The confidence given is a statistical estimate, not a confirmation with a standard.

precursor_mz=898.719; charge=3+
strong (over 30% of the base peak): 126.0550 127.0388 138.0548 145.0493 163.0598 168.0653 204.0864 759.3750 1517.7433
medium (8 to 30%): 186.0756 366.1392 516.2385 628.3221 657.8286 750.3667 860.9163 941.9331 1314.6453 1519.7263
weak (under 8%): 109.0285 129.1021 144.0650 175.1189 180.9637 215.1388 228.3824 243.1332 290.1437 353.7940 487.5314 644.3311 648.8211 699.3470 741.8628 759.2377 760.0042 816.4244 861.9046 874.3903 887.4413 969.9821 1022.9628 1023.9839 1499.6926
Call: EIAN(HexNAc2Hex6)ATAKPEDR at M+1 (prob. 0.90)
Mods: an N-glycan of composition HexNAc2Hex6 on N4
Monoisotopic mass: 2692.1332 Da
Explained intensity: 64%
Precursor neutral mass: 2693.135 Da (M+1 peak)
Residues the ladder does not order: E1-I2, A3-N4, T6-A7, P9-E10
What each peak is:
mz,ion
138.0548,oxonium HexNAc fragment
144.0650,oxonium HexNAc fragment
168.0653,oxonium HexNAc-2H2O
175.1189,y1+
186.0756,oxonium HexNAc-H2O
204.0864,oxonium HexNAc
215.1388,a2+
243.1332,b2+
290.1437,y2+
366.1392,oxonium HexHexNAc
516.2385,y4+
644.3311,y5+
657.8286,Y0++
759.3750,Y1++
816.4244,y7+
860.9163,Y2++
887.4413,y8+
941.9331,Y3++
1022.9628,Y4++
1314.6453,Y0+
1517.7433,Y1+

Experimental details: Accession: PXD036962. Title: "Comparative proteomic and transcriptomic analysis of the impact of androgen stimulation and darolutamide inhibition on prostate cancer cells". In terms of species, the sample is from Homo sapiens. Sample conditions: strain: VCaP; material: prostate cancer cell line. Digestion was done with trypsin. Mass spectrometer: Q Exactive Plus. Fragmentation method: HCD.